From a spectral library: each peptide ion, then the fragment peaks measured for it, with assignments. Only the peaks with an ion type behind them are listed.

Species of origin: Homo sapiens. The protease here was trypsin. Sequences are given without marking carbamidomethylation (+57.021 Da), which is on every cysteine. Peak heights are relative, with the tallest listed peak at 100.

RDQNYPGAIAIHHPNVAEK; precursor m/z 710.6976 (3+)
2130.077 <100> "parent"
657.355 <21> "y6"
931.468 <13> "y8"
1854.939 <10> "b17"
1684.827 <8> "b15"
451.706 <6> "b8++"
902.406 <6> "b8"
992.487 <6> "b18++"
794.406 <5> "y7"
987.499 <5> "y18++"
1473.725 <5> "b13"
831.368 <4> "b7"
1336.670 <4> "b12"
1783.908 <4> "b16"
677.302 <4> "b5"
842.903 <4> "b15++"
1086.534 <3> "b10"
514.240 <3> "b4"
620.318 <2> "y17+++"
508.243 <2> "b9++"
705.020 <2> "parent-NH3+++"
Match confidence: 0.99

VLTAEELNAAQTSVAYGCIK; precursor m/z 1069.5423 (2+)
2138.078 <100> "parent"
477.248 <70> "y4"
998.489 <66> "y9"
1126.559 <65> "y10"
643.325 <58> "b6"
640.304 <56> "y5"
1198.598 <50> "y11 iso1"
1382.682 <50> "y13"
1268.633 <50> "y12"
941.487 <47> "b9"
711.356 <42> "y6"
1197.590 <34> "y11"
756.409 <33> "b7"
897.457 <31> "y8"
625.318 <23> "b6-H2O"
738.408 <23> "b7-H2O"
994.502 <22> "b10-H2O"
810.421 <21> "y7"
1495.740 <19> "y14"
1241.649 <17> "b12"
514.287 <16> "b5"
1410.728 <14> "b14-NH3"
367.232 <13> "b4-H2O"
870.464 <11> "b8"
420.223 <10> "y3"
912.945 <9> "y17++"
494.209 <9> "int YGCI"
923.483 <8> "b9-H2O"
1224.604 <7> "b12-NH3"
486.291 <7> "a5"
Match confidence: 0.99